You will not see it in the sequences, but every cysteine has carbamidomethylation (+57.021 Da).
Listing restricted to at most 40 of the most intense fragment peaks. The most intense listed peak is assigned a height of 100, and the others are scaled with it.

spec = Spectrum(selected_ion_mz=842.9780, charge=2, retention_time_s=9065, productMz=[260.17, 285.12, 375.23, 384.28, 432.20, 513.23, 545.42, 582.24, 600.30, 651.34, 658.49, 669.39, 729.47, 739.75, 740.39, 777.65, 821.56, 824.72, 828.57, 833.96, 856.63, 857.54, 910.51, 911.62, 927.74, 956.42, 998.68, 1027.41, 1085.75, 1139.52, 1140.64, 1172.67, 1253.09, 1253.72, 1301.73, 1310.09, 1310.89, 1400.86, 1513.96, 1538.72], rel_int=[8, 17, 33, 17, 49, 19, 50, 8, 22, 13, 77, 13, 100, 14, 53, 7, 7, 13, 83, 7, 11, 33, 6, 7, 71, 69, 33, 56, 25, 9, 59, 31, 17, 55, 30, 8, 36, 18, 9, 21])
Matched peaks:
260.17,y2 +LK
375.23,y3 +D
432.20,y4 +G
545.42,y5 +L
658.49,y6 +I
729.47,y7 +A
828.57,y8 +V
927.74,y9 +V
998.68,y10 +A
1085.75,y11 +S
1172.67,y12 +S
1301.73,y13 +E
651.34,y13²⁺
1400.86,y14 +V
1513.96,y15 +I
285.12,b2 +(carb)-QI
384.28,b3 +V
513.23,b4 +E
600.30,b5 +S
857.54,b8 +SAV
956.42,b9 +V
1027.41,b10 +A
1140.64,b11 +I
1253.72,b12 +L
1310.89,b13 +G
1538.72,b15 +DL
910.51,y9-NH3
582.24,b5-H2O
669.39,b6-H2O
740.39,b7-H2O
833.96,precursor-H2O²⁺
Ranked matches:
1) (carb)-QIVESSAVVAILGDLK | 90%
Modified residues: carbamylation on the N-terminus | Theoretical neutral mass: 1683.9407 Da | Cleavages seen: 15 of 15 | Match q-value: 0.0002 | Protein match: Putative NAD(P)H nitroreductase YodC (yodC, P81102) | Precursor neutral mass: 1683.941 Da | Stretches of unproven order: none

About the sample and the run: Taxon: Bacillus subtilis subsp. subtilis str. 168. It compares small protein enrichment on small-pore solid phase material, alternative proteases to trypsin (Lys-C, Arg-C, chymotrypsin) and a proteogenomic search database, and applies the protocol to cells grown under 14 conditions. Experimental condition: strain: 168 trp+; material: cells; extract: Lys-C digest; method: LTQ Orbitrap Elite, CID. Proteolysis: trypsin. Which fragmentation method? CID. Expect fragment mass errors of up to 0.5 m/z.